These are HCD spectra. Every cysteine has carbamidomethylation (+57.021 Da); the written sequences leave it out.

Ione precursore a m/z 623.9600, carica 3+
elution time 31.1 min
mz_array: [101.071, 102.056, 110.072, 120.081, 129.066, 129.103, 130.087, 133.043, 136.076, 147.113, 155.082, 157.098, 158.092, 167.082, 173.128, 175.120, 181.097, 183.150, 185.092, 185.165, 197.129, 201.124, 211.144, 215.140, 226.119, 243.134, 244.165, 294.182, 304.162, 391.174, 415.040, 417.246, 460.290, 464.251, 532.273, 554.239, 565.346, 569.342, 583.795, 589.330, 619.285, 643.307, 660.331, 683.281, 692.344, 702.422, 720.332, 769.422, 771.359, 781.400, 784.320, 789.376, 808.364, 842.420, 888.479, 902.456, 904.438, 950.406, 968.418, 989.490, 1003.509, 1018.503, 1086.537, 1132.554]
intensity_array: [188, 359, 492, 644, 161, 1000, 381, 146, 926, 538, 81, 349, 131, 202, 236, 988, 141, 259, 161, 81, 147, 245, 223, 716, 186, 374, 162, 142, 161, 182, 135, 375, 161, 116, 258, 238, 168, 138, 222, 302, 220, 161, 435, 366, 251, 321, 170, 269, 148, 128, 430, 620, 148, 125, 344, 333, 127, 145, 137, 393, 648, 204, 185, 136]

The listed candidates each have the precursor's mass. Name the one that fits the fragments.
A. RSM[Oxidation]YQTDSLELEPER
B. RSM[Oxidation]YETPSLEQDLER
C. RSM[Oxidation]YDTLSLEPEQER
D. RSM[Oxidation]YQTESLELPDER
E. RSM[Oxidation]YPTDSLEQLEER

Pick B, RSM[Oxidation]YETPSLEQDLER.

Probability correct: 99%
Peak annotations: Imm-Q at 101.071, Imm-E at 102.056, Imm-Y at 136.076, y1-NH3 at 158.092, y1 at 175.120, y2 at 304.162, b3 at 391.174, y3 at 417.246, y4 at 532.273, b4 at 554.239, b5-CH4SO at 619.285, y5-NH3 at 643.307, y5 at 660.331, b5 at 683.281, b6-CH4SO at 720.332, y6-H2O at 771.359, y6 at 789.376, y7 at 902.456, b8-H2O at 950.406, b8 at 968.418, y8 at 989.490, y9 at 1086.537